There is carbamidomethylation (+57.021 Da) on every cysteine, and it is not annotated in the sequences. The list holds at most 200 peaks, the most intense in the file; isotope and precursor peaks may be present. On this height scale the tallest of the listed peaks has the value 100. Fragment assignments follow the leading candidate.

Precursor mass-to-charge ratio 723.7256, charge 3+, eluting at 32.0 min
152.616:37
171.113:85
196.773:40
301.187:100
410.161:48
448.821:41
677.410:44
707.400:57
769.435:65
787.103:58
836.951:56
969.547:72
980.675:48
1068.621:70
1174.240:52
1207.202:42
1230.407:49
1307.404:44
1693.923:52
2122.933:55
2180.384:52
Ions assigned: b2 171.113, y3 301.187, y7 769.435, y9 969.547, y10 1068.621
Ranked matches:
1. VAAQQSATGTSVVTVRPSQPGK (0.60)

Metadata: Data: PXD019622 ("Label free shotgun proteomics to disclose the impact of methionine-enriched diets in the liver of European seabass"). The origin of the sample is Dicentrarchus labrax. The sample: material: liver; time: 85 days of feeding. Proteins were cut into peptides with trypsin. Source instrument: Q Exactive.